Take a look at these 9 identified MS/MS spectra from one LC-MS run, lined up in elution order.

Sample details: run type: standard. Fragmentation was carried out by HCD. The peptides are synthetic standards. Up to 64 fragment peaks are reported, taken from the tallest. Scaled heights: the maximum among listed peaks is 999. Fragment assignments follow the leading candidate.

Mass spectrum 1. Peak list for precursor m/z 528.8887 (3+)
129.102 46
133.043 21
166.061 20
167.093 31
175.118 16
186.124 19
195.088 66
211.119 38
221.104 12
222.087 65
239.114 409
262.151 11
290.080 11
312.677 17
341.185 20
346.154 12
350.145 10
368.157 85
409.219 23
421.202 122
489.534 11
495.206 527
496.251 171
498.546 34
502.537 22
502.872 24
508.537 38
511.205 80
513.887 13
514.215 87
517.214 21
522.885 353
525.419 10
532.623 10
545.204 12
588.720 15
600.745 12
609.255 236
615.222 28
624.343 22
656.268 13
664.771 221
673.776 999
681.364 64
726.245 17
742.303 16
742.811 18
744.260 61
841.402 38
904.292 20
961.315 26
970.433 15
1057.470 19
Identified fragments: {"y1 +R": 175.118, "y2 +S": 262.151, "y3 +F": 409.219, "y4 +S": 496.251, "y5 +K": 624.343, "y5^2+": 312.677, "y6 +G": 681.364, "y6^2+": 341.185, "y7 +C[Carbamidomethyl]": 841.402, "y7^2+": 421.202, "y8 +E": 970.433, "y9 +S": 1057.470, "y10^2+ +C[Carbamidomethyl]": 609.255, "y11^2+ +E": 673.776, "y12^2+ +H": 742.303, "y12^3+": 495.206, "b2 +TH": 239.114, "b3 +E": 368.157, "b5 +C[Carbamidomethyl]S": 615.222, "b6 +E": 744.260, "b7 +C[Carbamidomethyl]": 904.292, "b8 +G": 961.315, "b9^2+ +K": 545.204, "b10^2+ +S": 588.720, "y10-17^2+": 600.745, "y11-18^2+": 664.771, "b2-18": 221.104, "b3-18": 350.145, "b6-18": 726.245, "a2": 211.119, "parent-18^3+": 522.885, "int(GK)": 186.124, "int(EC[Carbamidomethyl])": 290.080, "int(C[Carbamidomethyl]GK)": 346.154, "immonium C(cam)": 133.043, "y12^2+ isotope": 742.811}
ID: THEC[Carbamidomethyl]SEC[Carbamidomethyl]GKSFSR
Confidence: 0.99
Modifications: carbamidomethylation on C4 and carbamidomethylation on C7; Monoisotopic mass: 1583.6457 Da

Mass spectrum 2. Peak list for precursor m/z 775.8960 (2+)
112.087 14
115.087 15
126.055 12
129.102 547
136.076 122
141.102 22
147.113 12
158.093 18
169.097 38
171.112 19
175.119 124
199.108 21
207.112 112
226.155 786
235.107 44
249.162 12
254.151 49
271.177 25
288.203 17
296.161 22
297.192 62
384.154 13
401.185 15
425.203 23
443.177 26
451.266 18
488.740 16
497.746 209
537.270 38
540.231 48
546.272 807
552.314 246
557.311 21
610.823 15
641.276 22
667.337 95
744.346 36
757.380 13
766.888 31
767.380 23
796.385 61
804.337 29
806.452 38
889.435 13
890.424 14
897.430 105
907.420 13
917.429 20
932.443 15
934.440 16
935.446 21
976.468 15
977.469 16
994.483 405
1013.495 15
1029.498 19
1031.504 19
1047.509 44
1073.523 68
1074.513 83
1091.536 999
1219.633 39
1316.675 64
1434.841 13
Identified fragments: {"y1 +R": 175.119, "y2 +L": 288.203, "y3 +Y": 451.266, "y4 +T": 552.314, "y5 +D": 667.337, "y6 +E": 796.385, "y7 +T": 897.430, "y8 +P": 994.483, "y8^2+": 497.746, "y9 +P": 1091.536, "y9^2+": 546.272, "y10 +K": 1219.633, "y11 +P": 1316.675, "b2 +YA": 235.107, "b5 +PKP": 557.311, "y1-17": 158.093, "y2-17": 271.177, "y8-18": 976.468, "y8-18^2+": 488.740, "y9-18": 1073.523, "y9-17": 1074.513, "y9-18^2+": 537.270, "a2": 207.112, "parent-18^2+": 766.888, "parent-17^2+": 767.380, "int(AP-28)": 141.102, "int(AP)": 169.097, "int(PT-28)": 171.112, "int(PT)": 199.108, "int(PK)": 226.155, "int(PPT)": 296.161, "int(APK)": 297.192, "int(PPTE)": 425.203, "int(PTED)": 443.177, "int(PPTED)": 540.231, "int(PPTEDT)": 641.276, "immonium R-17": 112.087, "immonium Y": 136.076, "y8-18 isotope": 977.469}
ID: YAPKPPTEDTYLR
Confidence: 0.99
Modifications: none; Monoisotopic mass: 1549.7777 Da

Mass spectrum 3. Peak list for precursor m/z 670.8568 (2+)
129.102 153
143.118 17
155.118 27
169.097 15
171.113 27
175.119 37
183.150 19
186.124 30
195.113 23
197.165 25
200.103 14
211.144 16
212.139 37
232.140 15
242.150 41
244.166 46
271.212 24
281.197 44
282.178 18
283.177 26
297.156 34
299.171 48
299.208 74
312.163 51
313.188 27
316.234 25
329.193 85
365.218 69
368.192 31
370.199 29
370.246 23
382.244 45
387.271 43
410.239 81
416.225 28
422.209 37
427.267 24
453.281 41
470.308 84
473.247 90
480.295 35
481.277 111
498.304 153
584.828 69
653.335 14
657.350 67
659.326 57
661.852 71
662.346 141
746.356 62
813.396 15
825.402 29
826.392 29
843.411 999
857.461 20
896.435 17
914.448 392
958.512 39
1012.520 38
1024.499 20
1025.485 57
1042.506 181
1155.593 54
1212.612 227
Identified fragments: {"y1 +R": 175.119, "y2 +G": 232.140, "y3 +P": 329.193, "y4 +S": 416.225, "y5 +G": 473.247, "y6 +W": 659.326, "y7 +S": 746.356, "y8 +P": 843.411, "y8^2+": 422.209, "y9 +A": 914.448, "y10 +Q": 1042.506, "y11 +L": 1155.593, "y12 +G": 1212.612, "b2 +KG": 186.124, "b3 +L": 299.208, "b4 +Q": 427.267, "b5 +A": 498.304, "b10": 1012.520, "y3-17": 312.163, "y8-18": 825.402, "y9-18": 896.435, "y10-18": 1024.499, "y10-17": 1025.485, "b2-17": 169.097, "b3-18": 281.197, "b3-17": 282.178, "b4-17": 410.239, "b5-18": 480.295, "b5-17": 481.277, "a3": 271.212, "a5": 470.308, "parent-18^2+": 661.852, "parent-17^2+": 662.346, "int(GL-28)": 143.118, "int(GL)": 171.113, "int(QA)": 200.103, "int(LQ)": 242.150, "int(QAP)": 297.156, "int(GLQ)": 299.171, "int(LQA)": 313.188}
ID: KGLQAPSWGSPGR
Confidence: 0.99
Modifications: none; Monoisotopic mass: 1339.6997 Da

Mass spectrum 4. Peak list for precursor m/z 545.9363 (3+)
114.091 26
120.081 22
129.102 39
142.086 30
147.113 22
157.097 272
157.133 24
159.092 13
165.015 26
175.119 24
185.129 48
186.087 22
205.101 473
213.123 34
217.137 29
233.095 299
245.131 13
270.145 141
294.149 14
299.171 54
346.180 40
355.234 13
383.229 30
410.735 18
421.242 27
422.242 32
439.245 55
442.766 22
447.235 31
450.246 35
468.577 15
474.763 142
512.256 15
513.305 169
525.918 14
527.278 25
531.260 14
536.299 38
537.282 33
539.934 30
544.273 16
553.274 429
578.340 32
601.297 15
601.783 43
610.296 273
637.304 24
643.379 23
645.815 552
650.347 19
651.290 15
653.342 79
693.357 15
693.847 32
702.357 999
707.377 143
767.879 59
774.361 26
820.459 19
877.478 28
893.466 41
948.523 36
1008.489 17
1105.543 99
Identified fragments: {"y1 +R": 175.119, "y3 +FQ": 450.246, "y4 +K": 578.340, "y5 +E": 707.377, "y6 +W": 893.466, "y6^2+": 447.235, "y7 +D": 1008.489, "y8 +P": 1105.543, "y8^2+": 553.274, "y9^2+ +N": 610.296, "y10^2+ +A": 645.815, "y11^2+ +I": 702.357, "y11^3+": 468.577, "y12^2+ +M": 767.879, "y12^3+": 512.256, "b2 +TM": 233.095, "b3 +I": 346.180, "b5 +AN": 531.260, "y8-18^2+": 544.273, "y9-18^2+": 601.297, "y9-17^2+": 601.783, "y10-17^2+": 637.304, "y11-18^2+": 693.357, "y11-17^2+": 693.847, "a2": 205.101, "parent-18^3+": 539.934, "int(IA-28)": 157.133, "int(IA)": 185.129, "int(AN)": 186.087, "int(MI-28)": 217.137, "int(MI)": 245.131, "int(IAN)": 299.171, "immonium F": 120.081, "immonium W": 159.092}
ID: TMIANPDWEKFQR
Confidence: 0.99
Modifications: none; Monoisotopic mass: 1634.7875 Da

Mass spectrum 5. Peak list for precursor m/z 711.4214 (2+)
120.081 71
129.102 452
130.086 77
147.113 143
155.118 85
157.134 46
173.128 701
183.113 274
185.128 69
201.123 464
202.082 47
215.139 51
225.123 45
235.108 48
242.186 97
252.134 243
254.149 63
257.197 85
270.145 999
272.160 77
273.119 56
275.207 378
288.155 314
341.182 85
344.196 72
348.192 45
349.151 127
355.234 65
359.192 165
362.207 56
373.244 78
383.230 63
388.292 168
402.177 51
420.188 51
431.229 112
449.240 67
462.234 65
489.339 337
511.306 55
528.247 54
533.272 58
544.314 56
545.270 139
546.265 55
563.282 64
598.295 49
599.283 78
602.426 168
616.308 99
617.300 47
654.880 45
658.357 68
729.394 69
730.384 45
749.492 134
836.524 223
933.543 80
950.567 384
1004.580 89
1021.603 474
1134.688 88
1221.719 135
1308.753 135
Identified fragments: {"y1 +K": 147.113, "y2 +K": 275.207, "y3 +I": 388.292, "y4 +T": 489.339, "y5 +L": 602.426, "y6 +F": 749.492, "y7 +S": 836.524, "y8 +N": 950.567, "y9 +A": 1021.603, "y9^2+": 511.306, "y10 +L": 1134.688, "y11 +S": 1221.719, "y12 +S": 1308.753, "y12^2+": 654.880, "b2 +IS": 201.123, "b3 +S": 288.155, "y1-18": 129.102, "y1-17": 130.086, "y2-18": 257.197, "y8-17": 933.543, "y9-17": 1004.580, "b2-18": 183.113, "b3-18": 270.145, "b4-18": 383.230, "a2": 173.128, "int(LA-28)": 157.134, "int(LA)": 185.128, "int(NS)": 202.082, "int(LT)": 215.139, "int(SF)": 235.108, "int(IK)": 242.186, "int(SLA-18)": 254.149, "int(SLA)": 272.160, "int(ANS)": 273.119, "int(FLT-18)": 344.196, "int(SFL)": 348.192, "int(NSF)": 349.151, "int(SSLA)": 359.192, "int(FLT)": 362.207, "int(ANSF)": 420.188, "int(SFLT)": 449.240, "int(NSFL)": 462.234, "immonium F": 120.081}
ID: ISSLANSFLTIKK
Confidence: 0.99
Modifications: none; Monoisotopic mass: 1420.8290 Da

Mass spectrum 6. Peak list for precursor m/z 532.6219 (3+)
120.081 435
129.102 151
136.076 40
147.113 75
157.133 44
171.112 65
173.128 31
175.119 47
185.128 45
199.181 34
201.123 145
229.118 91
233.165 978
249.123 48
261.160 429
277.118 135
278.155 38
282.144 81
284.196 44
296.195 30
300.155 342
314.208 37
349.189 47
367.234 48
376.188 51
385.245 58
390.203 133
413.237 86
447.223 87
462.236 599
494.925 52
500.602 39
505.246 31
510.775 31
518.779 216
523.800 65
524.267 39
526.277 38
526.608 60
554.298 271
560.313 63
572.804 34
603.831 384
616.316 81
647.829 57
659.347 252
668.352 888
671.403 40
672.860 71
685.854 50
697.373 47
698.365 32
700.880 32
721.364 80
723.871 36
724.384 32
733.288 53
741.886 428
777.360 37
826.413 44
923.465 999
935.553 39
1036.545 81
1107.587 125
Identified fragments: {"y1 +K": 147.113, "y2 +M": 278.155, "y5 +YKQ": 697.373, "y5^2+": 349.189, "y6 +E": 826.413, "y7 +P": 923.465, "y7^2+": 462.236, "y8 +L": 1036.545, "y8^2+": 518.779, "y9 +A": 1107.587, "y9^2+": 554.298, "y10^2+ +V": 603.831, "y11^2+ +E": 668.352, "y12^2+ +F": 741.886, "y12^3+": 494.925, "b2 +LF": 261.160, "b3 +E": 390.203, "b5 +VA": 560.313, "y1-18": 129.102, "y11-18^2+": 659.347, "a2": 233.165, "int(AL-28)": 157.133, "int(VA)": 171.112, "int(AL)": 185.128, "int(EV-28)": 201.123, "int(EV)": 229.118, "int(FE-28)": 249.123, "int(FE)": 277.118, "int(EVA-18)": 282.144, "int(VAL)": 284.196, "int(EVA)": 300.155, "int(FEV)": 376.188, "int(EVAL)": 413.237, "int(FEVA)": 447.223, "int(PEYKQM)": 777.360, "immonium F": 120.081, "immonium Y": 136.076}
ID: LFEVALPEYKQMK
Confidence: 0.99
Modifications: none; Monoisotopic mass: 1594.8429 Da

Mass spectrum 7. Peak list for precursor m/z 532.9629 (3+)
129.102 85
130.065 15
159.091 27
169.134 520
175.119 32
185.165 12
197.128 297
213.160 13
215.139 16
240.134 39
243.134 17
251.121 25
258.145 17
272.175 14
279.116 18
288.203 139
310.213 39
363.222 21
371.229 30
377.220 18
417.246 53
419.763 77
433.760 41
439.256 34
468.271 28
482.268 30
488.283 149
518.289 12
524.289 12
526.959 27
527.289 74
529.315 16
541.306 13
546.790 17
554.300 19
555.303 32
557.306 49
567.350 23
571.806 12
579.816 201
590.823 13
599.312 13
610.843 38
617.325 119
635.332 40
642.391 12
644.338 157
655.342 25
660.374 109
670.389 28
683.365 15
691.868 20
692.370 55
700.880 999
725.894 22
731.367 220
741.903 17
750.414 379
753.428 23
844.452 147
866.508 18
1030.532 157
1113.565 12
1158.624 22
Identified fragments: {"y1 +R": 175.119, "y2 +L": 288.203, "y3 +E": 417.246, "y4 +A": 488.283, "y5 +E": 617.325, "y6 +N": 731.367, "y7 +L": 844.452, "y8 +W": 1030.532, "y9 +K": 1158.624, "y9^2+": 579.816, "y10^2+ +E": 644.338, "y11^2+ +L": 700.880, "y12^2+ +V": 750.414, "b2 +PV": 197.128, "b3 +L": 310.213, "b4 +E": 439.256, "b5 +K": 567.350, "b6 +W": 753.428, "b6^2+": 377.220, "b7 +L": 866.508, "b7^2+": 433.760, "b9^2+ +NE": 555.303, "b10^2+ +A": 590.823, "b11^2+ +E": 655.342, "y5-18": 599.312, "y10-18^2+": 635.332, "y11-17^2+": 692.370, "y12-17^2+": 741.903, "b8-17^2+": 482.268, "b9-17^2+": 546.790, "a2": 169.134, "parent-18^3+": 526.959, "parent-17^3+": 527.289, "int(VL-28)": 185.165, "int(VL)": 213.160, "int(LE-28)": 215.139, "int(EK-18)": 240.134, "int(LE)": 243.134, "int(EK)": 258.145, "int(LEK)": 371.229, "int(LEKW)": 557.306, "immonium W": 159.091}
ID: PVLEKWLNEAELR
Confidence: 0.99
Modifications: none; Monoisotopic mass: 1595.8671 Da

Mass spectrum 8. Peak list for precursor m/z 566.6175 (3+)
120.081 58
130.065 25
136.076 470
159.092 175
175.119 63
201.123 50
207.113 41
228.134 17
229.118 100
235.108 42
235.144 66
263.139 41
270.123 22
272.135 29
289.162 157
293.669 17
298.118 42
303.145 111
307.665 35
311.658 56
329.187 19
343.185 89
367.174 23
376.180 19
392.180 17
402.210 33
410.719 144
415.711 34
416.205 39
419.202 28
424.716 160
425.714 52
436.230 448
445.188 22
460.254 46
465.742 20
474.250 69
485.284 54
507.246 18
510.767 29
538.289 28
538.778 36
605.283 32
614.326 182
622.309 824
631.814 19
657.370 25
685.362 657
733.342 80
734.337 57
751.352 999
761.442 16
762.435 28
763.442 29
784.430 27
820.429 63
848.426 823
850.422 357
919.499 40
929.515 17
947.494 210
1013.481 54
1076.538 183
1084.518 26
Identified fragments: {"y1 +R": 175.119, "y2 +N": 289.162, "y3 +F": 436.230, "y4 +W": 622.309, "y4^2+": 311.658, "y5 +E": 751.352, "y5^2+": 376.180, "y6 +V": 850.422, "y6^2+": 425.714, "y7 +Y": 1013.481, "y7^2+": 507.246, "y8 +A": 1084.518, "b4": 485.284, "b5 +E": 614.326, "b5^2+": 307.665, "b6 +A": 685.362, "b6^2+": 343.185, "b7 +Y": 848.426, "b7^2+": 424.716, "b8 +V": 947.494, "b8^2+": 474.250, "b9 +E": 1076.538, "b10^2+ +W": 631.814, "y2-17": 272.135, "y3-17": 419.202, "y4-17": 605.283, "y4-17^2+": 303.145, "y5-18": 733.342, "y5-18^2+": 367.174, "b7-18^2+": 415.711, "b7-17^2+": 416.205, "b8-17^2+": 465.742, "a6": 657.370, "a7": 820.429, "a8": 919.499, "int(VE-28)": 201.123, "int(AY-28)": 207.113, "int(NL)": 228.134, "int(VE)": 229.118, "int(AY)": 235.108, "int(YV-28)": 235.144, "int(YV)": 263.139, "int(YVE)": 392.180, "immonium F": 120.081, "immonium Y": 136.076, "immonium W": 159.092}
ID: TRNLEAYVEWFNR
Confidence: 0.99
Modifications: none; Monoisotopic mass: 1696.8322 Da

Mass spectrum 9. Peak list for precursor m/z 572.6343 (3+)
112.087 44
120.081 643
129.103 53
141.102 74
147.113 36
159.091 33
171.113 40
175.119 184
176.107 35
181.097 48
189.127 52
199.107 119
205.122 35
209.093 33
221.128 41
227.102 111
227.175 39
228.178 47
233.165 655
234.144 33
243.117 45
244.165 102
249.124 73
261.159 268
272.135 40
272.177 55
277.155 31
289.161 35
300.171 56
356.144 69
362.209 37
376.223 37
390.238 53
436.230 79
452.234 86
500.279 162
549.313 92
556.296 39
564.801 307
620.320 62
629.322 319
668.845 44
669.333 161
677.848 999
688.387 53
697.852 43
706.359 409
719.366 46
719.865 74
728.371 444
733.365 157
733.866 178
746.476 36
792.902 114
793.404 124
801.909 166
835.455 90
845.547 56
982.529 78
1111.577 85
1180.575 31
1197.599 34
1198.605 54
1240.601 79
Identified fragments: {"y1 +R": 175.119, "y2 +N": 289.161, "y3 +F": 436.230, "y4 +I": 549.313, "y7^2+ +FFR": 500.279, "y8^2+ +E": 564.801, "y9^2+ +E": 629.322, "y10^2+ +P": 677.848, "y10^3+": 452.234, "y11^2+ +T": 728.371, "y12^2+ +F": 801.909, "b2 +LF": 261.159, "b3 +T": 362.209, "y2-17": 272.135, "y5-17": 688.387, "y6-17": 835.455, "y7-17": 982.529, "y8-17": 1111.577, "y9-17": 1240.601, "y9-18^2+": 620.320, "y10-18^2+": 668.845, "y10-17^2+": 669.333, "y11-18^2+": 719.366, "y11-17^2+": 719.865, "y12-18^2+": 792.902, "a2": 233.165, "int(TP-28)": 171.113, "int(TP-18)": 181.097, "int(TP)": 199.107, "int(PE-18)": 209.093, "int(FT-28)": 221.128, "int(PE)": 227.102, "int(FT)": 249.124, "int(PEE)": 356.144, "immonium R-17": 112.087, "immonium F": 120.081, "y12-18^2+ isotope": 793.404}
ID: LFTPEEFFRIFNR
Confidence: 0.99
Modifications: none; Monoisotopic mass: 1714.8831 Da